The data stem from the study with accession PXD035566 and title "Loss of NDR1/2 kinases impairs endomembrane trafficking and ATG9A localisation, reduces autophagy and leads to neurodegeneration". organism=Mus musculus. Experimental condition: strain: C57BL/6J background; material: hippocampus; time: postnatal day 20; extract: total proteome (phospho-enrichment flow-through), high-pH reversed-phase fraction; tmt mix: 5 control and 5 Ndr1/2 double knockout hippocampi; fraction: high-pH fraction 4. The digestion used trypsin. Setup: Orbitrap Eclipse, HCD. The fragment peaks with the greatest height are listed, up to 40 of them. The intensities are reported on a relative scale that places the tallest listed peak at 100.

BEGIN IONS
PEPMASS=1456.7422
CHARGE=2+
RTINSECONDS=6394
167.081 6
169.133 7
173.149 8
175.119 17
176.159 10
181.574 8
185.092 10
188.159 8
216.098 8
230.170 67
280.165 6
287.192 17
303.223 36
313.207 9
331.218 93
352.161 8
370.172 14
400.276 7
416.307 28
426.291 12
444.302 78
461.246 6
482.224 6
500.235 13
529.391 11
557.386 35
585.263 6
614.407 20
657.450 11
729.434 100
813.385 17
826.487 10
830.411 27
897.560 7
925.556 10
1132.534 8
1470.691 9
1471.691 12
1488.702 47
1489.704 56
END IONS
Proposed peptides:
1. [+229.1629]-TLLGDPVPSLSDPASTSSQPGSQSQAR 90%
Molecular formula: C119[13C]4H203N34[15N]O46; Cleavages seen: 12 of 26; From protein: Arf-GAP domain and FG repeat-containing protein 2 (Agfg2, Q80WC7); Protein positions: 178-204; Organism: Mus musculus; Measured neutral mass: 2911.470 Da; Residues whose order the peaks leave open: P8-D12, P13-T16, S17-Q19, P20-Q23, S24-A26
Fragment annotation: 167.081 (int PS-H2O); 175.119 (y1); 185.092 (int PS); 216.098 (int SQ); 230.170 (whole tag); 303.223 (a1); 331.218 (b1); 370.172 (int SQPG); 416.307 (a2); 426.291 (b2-H2O); 444.302 (b2); 461.246 (y4); 500.235 (int PSLSD); 529.391 (a3); 557.386 (b3); 585.263 (int PGSQSQ); 614.407 (b4); 729.434 (b5); 813.385 (y8-NH3); 826.487 (b6); 830.411 (y8); 897.560 (a7); 925.556 (b7); 1132.534 (y11); 1470.691 (y15-H2O); 1471.691 (y15-H2O isotope); 1488.702 (y15); 1489.704 (y15 isotope)